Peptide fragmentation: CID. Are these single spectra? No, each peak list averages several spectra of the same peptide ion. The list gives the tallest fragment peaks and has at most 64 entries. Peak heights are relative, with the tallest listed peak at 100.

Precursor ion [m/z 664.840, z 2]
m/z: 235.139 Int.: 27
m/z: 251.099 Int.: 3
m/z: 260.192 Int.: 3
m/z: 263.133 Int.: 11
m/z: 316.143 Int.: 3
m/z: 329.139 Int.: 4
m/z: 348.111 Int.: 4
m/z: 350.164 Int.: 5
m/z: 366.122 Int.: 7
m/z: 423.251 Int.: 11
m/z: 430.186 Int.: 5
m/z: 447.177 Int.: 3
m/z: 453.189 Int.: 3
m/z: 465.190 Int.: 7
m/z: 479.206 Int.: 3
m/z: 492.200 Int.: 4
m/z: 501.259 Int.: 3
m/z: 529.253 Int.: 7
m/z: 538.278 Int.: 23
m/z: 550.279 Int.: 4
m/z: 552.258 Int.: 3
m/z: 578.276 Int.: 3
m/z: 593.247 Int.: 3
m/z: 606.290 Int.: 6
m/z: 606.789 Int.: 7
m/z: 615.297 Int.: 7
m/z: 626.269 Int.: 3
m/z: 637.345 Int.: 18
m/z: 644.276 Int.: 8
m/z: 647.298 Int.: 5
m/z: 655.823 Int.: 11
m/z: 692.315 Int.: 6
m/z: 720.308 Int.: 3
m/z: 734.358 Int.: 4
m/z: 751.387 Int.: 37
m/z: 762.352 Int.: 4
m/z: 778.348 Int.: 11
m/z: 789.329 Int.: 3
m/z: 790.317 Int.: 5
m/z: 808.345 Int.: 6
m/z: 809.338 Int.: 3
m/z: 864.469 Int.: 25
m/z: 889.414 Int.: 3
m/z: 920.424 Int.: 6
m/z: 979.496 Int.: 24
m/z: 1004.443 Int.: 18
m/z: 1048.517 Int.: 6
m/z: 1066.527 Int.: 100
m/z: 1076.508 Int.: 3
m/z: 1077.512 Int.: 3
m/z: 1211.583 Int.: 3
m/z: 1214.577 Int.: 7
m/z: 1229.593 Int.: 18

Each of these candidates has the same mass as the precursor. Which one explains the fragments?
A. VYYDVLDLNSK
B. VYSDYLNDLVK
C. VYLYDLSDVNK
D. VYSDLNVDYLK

D, peptide VYSDLNVDYLK. How many b and y ions match? 4 for A, 8 for B, 4 for C and 15 for D.

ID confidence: confident, 99%
Peak identities: 235.14 is a2 | 251.10 is YS internal | 260.19 is y2 | 263.13 is b2 | 316.14 is SDL internal | 329.14 is NVD internal | 348.11 is YSD-H2O internal | 350.16 is b3 | 366.12 is YSD internal | 423.25 is y3 | 430.19 is SDLN internal | 447.18 is b4-H2O | 465.19 is b4 | 479.21 is YSDL internal | 492.20 is NVDY internal | 538.28 is y4 | 550.28 is a5 | 578.28 is b5 | 606.29 is y10-H2O++ | 606.79 is y10-NH3++ | 615.30 is y10++ | 637.35 is y5 | 655.82 is precursor-H2O++ | 692.32 is b6 | 734.36 is y6-NH3 | 751.39 is y6 | 864.47 is y7 | 979.50 is y8 | 1048.52 is y9-H2O | 1066.53 is y9 | 1211.58 is y10-H2O | 1229.59 is y10